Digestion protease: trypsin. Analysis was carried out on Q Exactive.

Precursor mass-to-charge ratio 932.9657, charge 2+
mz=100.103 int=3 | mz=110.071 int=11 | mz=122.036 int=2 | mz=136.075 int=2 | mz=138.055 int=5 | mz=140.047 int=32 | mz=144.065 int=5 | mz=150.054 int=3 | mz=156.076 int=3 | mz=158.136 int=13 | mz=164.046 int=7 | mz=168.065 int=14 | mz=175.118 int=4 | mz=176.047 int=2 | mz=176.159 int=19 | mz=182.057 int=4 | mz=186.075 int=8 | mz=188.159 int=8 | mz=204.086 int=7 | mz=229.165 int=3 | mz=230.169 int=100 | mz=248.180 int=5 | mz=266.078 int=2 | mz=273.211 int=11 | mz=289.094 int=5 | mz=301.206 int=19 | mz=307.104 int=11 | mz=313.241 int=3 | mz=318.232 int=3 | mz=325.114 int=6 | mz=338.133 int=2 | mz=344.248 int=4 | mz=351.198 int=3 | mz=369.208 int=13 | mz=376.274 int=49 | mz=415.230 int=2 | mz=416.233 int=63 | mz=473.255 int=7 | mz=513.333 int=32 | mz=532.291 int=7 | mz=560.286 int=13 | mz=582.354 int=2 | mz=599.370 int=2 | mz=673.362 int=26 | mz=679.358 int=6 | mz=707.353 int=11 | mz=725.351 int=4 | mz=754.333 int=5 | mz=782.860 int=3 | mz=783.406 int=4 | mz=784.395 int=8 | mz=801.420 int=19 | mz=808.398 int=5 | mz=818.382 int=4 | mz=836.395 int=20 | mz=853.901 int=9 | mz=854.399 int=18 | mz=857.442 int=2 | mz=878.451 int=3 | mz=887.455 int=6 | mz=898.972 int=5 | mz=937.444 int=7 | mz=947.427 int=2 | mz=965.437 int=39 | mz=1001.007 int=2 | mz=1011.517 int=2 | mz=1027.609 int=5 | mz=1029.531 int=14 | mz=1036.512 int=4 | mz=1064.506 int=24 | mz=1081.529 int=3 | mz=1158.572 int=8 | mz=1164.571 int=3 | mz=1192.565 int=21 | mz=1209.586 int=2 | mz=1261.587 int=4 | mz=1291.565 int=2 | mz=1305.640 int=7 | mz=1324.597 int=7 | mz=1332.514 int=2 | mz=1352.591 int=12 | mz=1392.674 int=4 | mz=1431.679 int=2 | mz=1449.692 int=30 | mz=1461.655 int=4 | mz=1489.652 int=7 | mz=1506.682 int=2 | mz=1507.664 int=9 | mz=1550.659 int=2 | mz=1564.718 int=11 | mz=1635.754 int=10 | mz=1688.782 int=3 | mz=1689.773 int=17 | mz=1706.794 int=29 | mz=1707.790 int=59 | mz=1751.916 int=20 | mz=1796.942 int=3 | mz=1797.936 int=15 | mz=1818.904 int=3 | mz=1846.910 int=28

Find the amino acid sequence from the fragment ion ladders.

The 2+ precursor ion, m/z 932.9657, has neutral mass 1863.917 Da.

y ladder (C-terminus first), start = water + proton (19.018):
y1 376.274: +357.256 = K(+229.16)
y2 513.333: +137.059 = H
y3 673.362: +160.029 = C(+57.02)
y4 801.420: +128.058 = Q
y6 1029.531: +228.111 = tentatively D + L/I, or E + V, or M + P, order unknown
y7 1158.572: +129.041 = E
y8 1305.640: +147.068 = F
y9 1392.674: +87.034 = S
y10 1449.692: +57.018 = G
y11 1564.718: +115.026 = D
Subtract the last y ion from the whole peptide (MH+): 300.21 = A with the terminal +229.16

b series, read from the N-terminus, beginning at a proton (1.007):
b1 301.206: +300.199 = A with the terminal +229.16
b2 416.233: +115.027 = D
b3 473.255: +57.022 = G
b4 560.286: +87.031 = S
b5 707.353: +147.067 = F
b6 836.395: +129.042 = E
b7 965.437: +129.042 = E
b8 1064.506: +99.069 = V
b9 1192.565: +128.059 = Q
b10 1352.591: +160.026 = C(+57.02)
b11 1489.652: +137.061 = H
End of the b ladder to MH+ - H2O: 357.26 = K(+229.16)

This spectrum was matched to (tmt)-ADGSFEEVQC(cam)HK(tmt), which has a computed mass of 1863.919 Da.

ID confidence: very strong, 99%
Fragment assignments:
mz,ion
230.169,cleaved tag
416.233,b2
376.274,y1
965.437,b7
513.333,y2
1449.692,y10
673.362,y3
1064.506,b8
1192.565,b9
836.395,b6
801.420,y4
301.206,b1
1029.531,y6
560.286,b4
1352.591,b10
110.071,Imm-H
273.211,a1
707.353,b5
1564.718,y11
1158.572,y7
784.395,y4-NH3
473.255,b3
937.444,a7
1489.652,b11
1324.597,a10
532.291,a4
1305.640,y8
679.358,a5
289.094,int QC(cam)
808.398,a6
1461.655,a11
1036.512,a8
818.382,b6-H2O
725.351,y10++
1392.674,y9
783.406,y4-H2O
1164.571,a9
782.860,y11++
1431.679,y10-H2O
947.427,b7-H2O
1011.517,y6-H2O